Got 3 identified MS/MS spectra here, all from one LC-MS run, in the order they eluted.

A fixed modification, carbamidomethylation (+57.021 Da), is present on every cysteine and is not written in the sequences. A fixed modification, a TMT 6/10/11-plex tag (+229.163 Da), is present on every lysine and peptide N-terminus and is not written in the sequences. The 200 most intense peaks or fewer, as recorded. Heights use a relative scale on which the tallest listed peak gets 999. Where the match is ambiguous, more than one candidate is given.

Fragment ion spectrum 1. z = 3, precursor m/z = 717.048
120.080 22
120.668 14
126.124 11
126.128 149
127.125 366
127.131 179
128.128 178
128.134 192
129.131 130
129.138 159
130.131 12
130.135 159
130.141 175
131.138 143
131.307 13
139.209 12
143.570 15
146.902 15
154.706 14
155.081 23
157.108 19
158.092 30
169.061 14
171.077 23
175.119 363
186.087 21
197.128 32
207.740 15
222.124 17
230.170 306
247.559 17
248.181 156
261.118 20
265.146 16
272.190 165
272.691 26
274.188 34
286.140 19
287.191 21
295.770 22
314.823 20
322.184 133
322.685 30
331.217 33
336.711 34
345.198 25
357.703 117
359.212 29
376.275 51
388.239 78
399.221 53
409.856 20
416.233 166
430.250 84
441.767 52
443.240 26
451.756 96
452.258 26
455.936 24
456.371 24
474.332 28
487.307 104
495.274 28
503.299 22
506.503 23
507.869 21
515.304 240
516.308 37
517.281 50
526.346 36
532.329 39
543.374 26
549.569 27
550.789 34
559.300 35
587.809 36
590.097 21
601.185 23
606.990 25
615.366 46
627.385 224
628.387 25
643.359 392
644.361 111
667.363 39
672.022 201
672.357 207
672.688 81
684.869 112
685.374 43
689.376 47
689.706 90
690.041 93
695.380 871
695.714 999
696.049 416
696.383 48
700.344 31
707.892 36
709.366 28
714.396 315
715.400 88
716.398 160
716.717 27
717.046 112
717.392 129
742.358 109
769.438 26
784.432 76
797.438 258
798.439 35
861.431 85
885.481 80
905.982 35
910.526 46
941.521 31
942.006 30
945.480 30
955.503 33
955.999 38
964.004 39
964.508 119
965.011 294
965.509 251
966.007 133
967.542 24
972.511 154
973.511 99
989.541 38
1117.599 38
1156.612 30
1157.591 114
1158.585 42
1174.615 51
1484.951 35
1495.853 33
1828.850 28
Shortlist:
1. GEVQAM[Oxidation]LGQSTEELRVR via the M+1 peak (secure)
Modified residues: oxidation on M6; Elemental formula: C86[13C]4H155N26[15N]O31S; Calculated monoisotopic mass: 2147.1208 Da; Cleavages seen: 14 of 16; Protein's organism: Homo sapiens; Residues the ladder does not order: T11-E12, L14-R15
Ion assignments: 695.714 is parent-CH4SO³⁺ isotope, 695.380 is parent-CH4SO³⁺, 696.049 is parent-CH4SO³⁺ 2nd isotope, 643.359 is b4, 127.125 is reporter, 175.119 is y1, 714.396 is b5, 230.170 is whole tag, 797.438 is b6-CH4SO, 515.304 is b3, 128.134 is reporter, 127.131 is reporter, 128.128 is reporter, 130.141 is reporter, 416.233 is b2, 272.190 is y4²⁺, 129.138 is reporter, 130.135 is reporter, 972.511 is y8-NH3, 126.128 is reporter, 131.138 is reporter, 129.131 is reporter, 1157.591 is y10-NH3, 717.046 is parent³⁺ isotope, 644.361 is b4 isotope, 487.307 is a3, 973.511 is y8-NH3 isotope, 451.756 is y7²⁺, 715.400 is b5 isotope, 861.431 is b6, 885.481 is y7-NH3, 388.239 is a2, 784.432 is y6-NH3, 1174.615 is y10, 696.383 is parent-CH4SO³⁺ 3rd isotope, 615.366 is a4, 1158.585 is y10-NH3 isotope, 989.541 is y8, 1117.599 is y9, 516.308 is b3 isotope, 526.346 is y4-NH3, 587.809 is y10²⁺, 559.300 is y9²⁺, 798.439 is b6-CH4SO isotope, 550.789 is y9-NH3²⁺, 336.711 is y5²⁺, 274.188 is y2, 158.092 is y1-NH3, 1156.612 is y10-H2O, 709.366 is y12-NH3²⁺, 495.274 is y8²⁺, 716.717 is parent³⁺, 272.691 is y4²⁺ isotope, 443.240 is y7-NH3²⁺, 452.258 is y7²⁺ isotope, 543.374 is y4, 967.542 is b8-CH4SO, 287.191 is b1, 157.108 is y1-H2O, 130.131 is reporter, 126.124 is reporter

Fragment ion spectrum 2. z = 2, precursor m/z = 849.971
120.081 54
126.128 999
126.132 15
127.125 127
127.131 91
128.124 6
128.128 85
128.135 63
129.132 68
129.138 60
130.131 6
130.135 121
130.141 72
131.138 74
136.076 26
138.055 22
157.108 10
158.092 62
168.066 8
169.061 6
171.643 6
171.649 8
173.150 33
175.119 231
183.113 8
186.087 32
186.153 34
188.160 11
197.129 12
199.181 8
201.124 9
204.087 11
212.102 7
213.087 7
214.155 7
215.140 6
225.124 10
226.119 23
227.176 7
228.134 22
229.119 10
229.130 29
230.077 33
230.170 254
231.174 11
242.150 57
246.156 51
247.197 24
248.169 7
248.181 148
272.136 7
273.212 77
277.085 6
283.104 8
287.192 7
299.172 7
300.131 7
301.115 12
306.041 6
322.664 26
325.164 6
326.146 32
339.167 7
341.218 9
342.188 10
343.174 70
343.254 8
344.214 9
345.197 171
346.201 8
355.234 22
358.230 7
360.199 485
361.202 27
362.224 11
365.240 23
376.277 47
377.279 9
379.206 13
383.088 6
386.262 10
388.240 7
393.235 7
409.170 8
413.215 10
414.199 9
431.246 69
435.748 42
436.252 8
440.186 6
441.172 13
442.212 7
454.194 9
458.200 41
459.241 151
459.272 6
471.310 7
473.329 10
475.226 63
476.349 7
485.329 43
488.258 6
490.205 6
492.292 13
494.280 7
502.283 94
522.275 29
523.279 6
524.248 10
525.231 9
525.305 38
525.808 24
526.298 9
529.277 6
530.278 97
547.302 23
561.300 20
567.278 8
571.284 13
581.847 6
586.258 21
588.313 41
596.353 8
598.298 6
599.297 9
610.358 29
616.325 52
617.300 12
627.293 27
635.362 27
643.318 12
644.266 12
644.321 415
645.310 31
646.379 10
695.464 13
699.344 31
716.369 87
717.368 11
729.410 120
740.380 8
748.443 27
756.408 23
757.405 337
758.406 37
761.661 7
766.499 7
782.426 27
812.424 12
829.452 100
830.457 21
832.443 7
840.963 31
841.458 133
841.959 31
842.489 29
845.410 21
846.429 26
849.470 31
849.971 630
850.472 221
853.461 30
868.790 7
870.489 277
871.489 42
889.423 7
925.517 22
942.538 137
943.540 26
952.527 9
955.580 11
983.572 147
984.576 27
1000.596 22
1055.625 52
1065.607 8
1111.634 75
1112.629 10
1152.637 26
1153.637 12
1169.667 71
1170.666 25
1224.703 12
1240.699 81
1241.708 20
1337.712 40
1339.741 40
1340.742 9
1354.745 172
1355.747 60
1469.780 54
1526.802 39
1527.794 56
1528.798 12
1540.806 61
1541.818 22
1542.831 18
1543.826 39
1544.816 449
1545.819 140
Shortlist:
1. DNANILLQIDNAR (secure)
Modified residues: only the fixed ones; Elemental formula: C69[13C]4H124N21[15N]O24; Calculated monoisotopic mass: 1697.9263 Da; Cleavages seen: 12 of 12; Termini: one end was not made by the enzyme; Residues the ladder does not order: none
Ion assignments: 126.128 is reporter, 849.971 is parent²⁺, 360.199 is y3, 644.321 is b4, 757.405 is b5, 870.489 is b6, 230.170 is whole tag, 175.119 is y1, 850.472 is parent²⁺ isotope, 1354.745 is y12, 345.197 is b1, 459.241 is b2, 983.572 is b7, 942.538 is y8, 841.458 is parent-NH3²⁺, 127.125 is reporter, 130.135 is reporter, 729.410 is a5, 829.452 is y7, 530.278 is b3, 502.283 is a3, 127.131 is reporter, 716.369 is y6, 128.128 is reporter, 1240.699 is y11, 1111.634 is b8, 131.138 is reporter, 130.141 is reporter, 1169.667 is y10, 343.174 is y3-NH3, 431.246 is a2, 129.132 is reporter, 128.135 is reporter, 475.226 is y4, 158.092 is y1-NH3, 129.138 is reporter, 1355.747 is y12 isotope, 242.150 is int. LQ, 616.325 is a4, 1055.625 is y9, 246.156 is y2, 871.489 is b6 isotope, 588.313 is y5, 458.200 is y4-NH3, 1337.712 is y12-NH3, 1339.741 is b10, 758.406 is b5 isotope, 230.077 is int. DN, 186.087 is int. NA, 841.959 is parent-NH3²⁺ isotope, 699.344 is y6-NH3, 840.963 is parent-H2O²⁺, 853.461 is b6-NH3, 229.130 is y2-NH3, 842.489 is a6, 984.576 is b7 isotope, 361.202 is y3 isotope, 627.293 is b4-NH3, 943.540 is y8 isotope, 1152.637 is y10-NH3, 1170.666 is y10 isotope, 228.134 is int. NI, 925.517 is y8-NH3, 355.234 is int. LLQ, 830.457 is y7 isotope, 1241.708 is y11 isotope, 126.132 is reporter, 571.284 is y5-NH3, 301.115 is int. DNA, 812.424 is y7-NH3, 1153.637 is y10-NH3 isotope, 231.174 is whole tag isotope, 717.368 is y6 isotope, 955.580 is a7, 157.108 is y1-H2O, 1112.629 is b8 isotope, 342.188 is y3-H2O, 229.119 is int. ID, 413.215 is int. NANI, 414.199 is int. IDNA, 341.218 is int. NIL, 1340.742 is b10 isotope, 201.124 is int. ID-CO, 740.380 is b5-NH3, 199.181 is int. IL-CO, 346.201 is b1 isotope, 300.131 is int. NAN, 442.212 is b2-NH3, 299.172 is int. ANI, 214.155 is int. LQ-CO, 227.176 is int. IL, 130.131 is reporter, 128.124 is reporter

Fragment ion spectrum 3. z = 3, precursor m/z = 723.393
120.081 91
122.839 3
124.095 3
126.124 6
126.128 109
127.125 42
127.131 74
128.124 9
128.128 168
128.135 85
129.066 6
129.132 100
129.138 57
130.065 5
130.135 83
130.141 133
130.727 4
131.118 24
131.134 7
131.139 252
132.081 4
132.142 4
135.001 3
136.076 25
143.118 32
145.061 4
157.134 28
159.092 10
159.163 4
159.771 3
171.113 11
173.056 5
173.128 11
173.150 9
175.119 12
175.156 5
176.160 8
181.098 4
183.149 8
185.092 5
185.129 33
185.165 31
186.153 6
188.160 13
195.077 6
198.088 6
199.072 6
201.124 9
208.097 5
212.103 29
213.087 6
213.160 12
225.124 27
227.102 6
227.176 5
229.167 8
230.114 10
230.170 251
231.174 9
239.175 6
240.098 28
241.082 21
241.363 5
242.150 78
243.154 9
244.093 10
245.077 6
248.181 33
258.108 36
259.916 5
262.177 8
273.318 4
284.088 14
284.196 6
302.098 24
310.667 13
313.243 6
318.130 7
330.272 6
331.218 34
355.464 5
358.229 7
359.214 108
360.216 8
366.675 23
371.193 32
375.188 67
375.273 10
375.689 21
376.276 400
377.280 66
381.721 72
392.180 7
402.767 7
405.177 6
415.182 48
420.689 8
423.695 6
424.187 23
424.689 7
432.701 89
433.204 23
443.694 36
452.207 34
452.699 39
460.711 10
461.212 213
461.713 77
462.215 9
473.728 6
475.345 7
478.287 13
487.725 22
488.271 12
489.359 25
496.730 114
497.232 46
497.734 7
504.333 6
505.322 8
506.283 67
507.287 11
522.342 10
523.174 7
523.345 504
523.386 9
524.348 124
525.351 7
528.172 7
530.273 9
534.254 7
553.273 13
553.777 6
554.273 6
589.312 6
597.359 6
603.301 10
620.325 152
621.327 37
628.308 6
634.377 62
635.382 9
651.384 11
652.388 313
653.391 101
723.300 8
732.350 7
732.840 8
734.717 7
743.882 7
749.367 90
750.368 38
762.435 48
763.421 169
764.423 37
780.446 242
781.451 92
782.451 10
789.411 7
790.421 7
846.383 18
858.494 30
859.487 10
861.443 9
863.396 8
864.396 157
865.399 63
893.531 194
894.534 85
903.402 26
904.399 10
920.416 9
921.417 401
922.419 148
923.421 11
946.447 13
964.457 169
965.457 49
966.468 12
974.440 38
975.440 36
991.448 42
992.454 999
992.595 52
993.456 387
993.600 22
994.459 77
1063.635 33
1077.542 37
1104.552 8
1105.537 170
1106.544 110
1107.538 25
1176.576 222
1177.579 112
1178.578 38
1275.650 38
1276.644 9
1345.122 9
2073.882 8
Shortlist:
1. EFNEDGALAVLQQ[Deamidated]FK (secure)
Modified residues: deamidation on Q13; Elemental formula: C93[13C]8H156N20[15N]2O30; Calculated monoisotopic mass: 2167.1567 Da; Cleavages seen: 14 of 14; Protein's organism: Homo sapiens; Residues the ladder does not order: none
Ion assignments: 992.454 is b7, 523.345 is y2, 921.417 is b6, 376.276 is y1, 993.456 is b7 isotope, 652.388 is y3, 131.139 is reporter, 230.170 is whole tag, 780.446 is y4, 1176.576 is b9, 893.531 is y5, 1105.537 is b8, 964.457 is a7, 763.421 is y4-NH3, 128.128 is reporter, 864.396 is b5, 620.325 is b3, 922.419 is b6 isotope, 130.141 is reporter, 524.348 is y2 isotope, 1177.579 is b9 isotope, 1106.544 is b8 isotope, 126.128 is reporter, 359.214 is b1, 653.391 is y3 isotope, 129.132 is reporter, 781.451 is y4 isotope, 120.081 is F immonium, 749.367 is b4, 894.534 is y5 isotope, 128.135 is reporter, 130.135 is reporter, 242.150 is int. LQ, 994.459 is b7 2nd isotope, 127.131 is reporter, 506.283 is b2, 377.280 is y1 isotope, 865.399 is b5 isotope, 634.377 is y3-H2O, 129.138 is reporter, 992.595 is y6, 965.457 is a7 isotope, 762.435 is y4-H2O, 127.125 is reporter, 974.440 is b7-H2O, 750.368 is b4 isotope, 1275.650 is b10, 1178.578 is b9 2nd isotope, 621.327 is b3 isotope, 1077.542 is a8, 764.423 is y4-NH3 isotope, 258.108 is int. QQ[Deamidated], 975.440 is b7-H2O isotope, 331.218 is a1, 185.129 is int. AL, 1063.635 is y7, 371.193 is int. LQQ[Deamidated], 143.118 is int. AV-CO, 185.165 is int. VL-CO, 157.134 is int. AL-CO, 903.402 is b6-H2O, 1107.538 is b8 2nd isotope, 302.098 is int. EDG, 993.600 is y6 isotope, 846.383 is b5-H2O, 284.088 is int. EDG-H2O, 478.287 is a2, 966.468 is a7 2nd isotope, 213.160 is int. VL, 488.271 is b2-H2O, 923.421 is b6 2nd isotope, 507.287 is b2 isotope, 171.113 is int. AV, 904.399 is b6-H2O isotope, 603.301 is b3-NH3, 244.093 is int. NE, 230.114 is int. QQ[Deamidated]-CO, 782.451 is y4 2nd isotope, 231.174 is whole tag isotope, 635.382 is y3-H2O isotope, 1276.644 is b10 isotope, 243.154 is int. LQ isotope, 128.124 is reporter, 262.177 is y2²⁺, 360.216 is b1 isotope, 131.134 is reporter, 525.351 is y2 2nd isotope, 245.077 is int. ED, 129.066 is int. GA, 405.177 is int. QQ[Deamidated]F, 284.196 is int. LAV, 126.124 is reporter, 173.056 is int. DG, 145.061 is int. DG-CO, 132.142 is reporter isotope

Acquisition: The origin of the sample is Homo sapiens. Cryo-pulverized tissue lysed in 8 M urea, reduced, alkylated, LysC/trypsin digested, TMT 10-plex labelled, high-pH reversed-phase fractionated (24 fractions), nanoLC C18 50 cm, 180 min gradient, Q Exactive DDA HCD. Conditions of this sample: material: lung tissue; clinical group: never-smoker lung adenocarcinoma without EGFR or ALK alteration; extract: tryptic peptides, high-pH reversed-phase fraction, global proteome; fraction: 12. The proteins underwent trypsin digestion. Spectra were recorded on Q Exactive using HCD fragmentation.